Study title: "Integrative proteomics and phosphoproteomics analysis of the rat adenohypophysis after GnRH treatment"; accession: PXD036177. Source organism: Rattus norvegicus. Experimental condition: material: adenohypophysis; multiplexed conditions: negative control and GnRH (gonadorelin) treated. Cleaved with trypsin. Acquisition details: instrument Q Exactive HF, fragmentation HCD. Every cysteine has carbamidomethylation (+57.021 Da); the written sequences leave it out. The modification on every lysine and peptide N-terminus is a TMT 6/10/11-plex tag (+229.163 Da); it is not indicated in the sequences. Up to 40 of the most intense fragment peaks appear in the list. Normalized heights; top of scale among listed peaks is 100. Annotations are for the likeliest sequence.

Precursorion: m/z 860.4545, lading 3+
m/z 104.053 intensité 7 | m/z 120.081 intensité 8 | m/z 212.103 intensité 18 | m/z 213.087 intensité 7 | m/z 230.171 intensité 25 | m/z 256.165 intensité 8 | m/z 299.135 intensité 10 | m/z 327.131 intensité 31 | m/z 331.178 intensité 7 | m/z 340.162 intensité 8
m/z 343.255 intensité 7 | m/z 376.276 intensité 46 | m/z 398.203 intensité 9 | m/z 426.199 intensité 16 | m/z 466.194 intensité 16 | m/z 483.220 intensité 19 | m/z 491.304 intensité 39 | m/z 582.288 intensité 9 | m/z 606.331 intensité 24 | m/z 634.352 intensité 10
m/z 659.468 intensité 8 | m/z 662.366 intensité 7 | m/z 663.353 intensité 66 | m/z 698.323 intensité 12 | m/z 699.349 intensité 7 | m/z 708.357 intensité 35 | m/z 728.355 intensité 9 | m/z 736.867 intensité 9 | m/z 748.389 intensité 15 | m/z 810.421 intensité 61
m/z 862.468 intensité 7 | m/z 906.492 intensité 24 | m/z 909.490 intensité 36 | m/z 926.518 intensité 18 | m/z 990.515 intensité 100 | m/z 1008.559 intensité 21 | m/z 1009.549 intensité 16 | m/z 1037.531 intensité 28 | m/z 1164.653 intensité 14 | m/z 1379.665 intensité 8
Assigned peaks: y_1+ +K 376.276; y_2+ +D 491.304; y_3+ +N(+0.98) 606.331; y_4+ +G 663.353; y_5+ +F 810.421; y_6+ +V 909.490; y_7+ +V 1008.559; y_9+ +GV 1164.653; b_5+ 748.389; b_7+ +LE 990.515; b_7-CH4SO+ 926.518; int(PD) 213.087; int(VGV) 256.165; int(PDN) 327.131; int(PDNV) 426.199; int(PDNVG) 483.220; int(PDNVGV) 582.288; imm(M) 104.053; imm(F) 120.081; intact tag 230.171
Best hit: GM(+15.99)SLNLEPDNVGVVVFGN(+0.98)DK
Match confidence: 99%
Formula: C107[13C]8H185N25[15N]2O37S; Mass error: +2.4 ppm; Share of listed intensity explained: 69%; Backbone bonds with an ion: 10 of 19; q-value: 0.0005; Observed mass: 2578.342 Da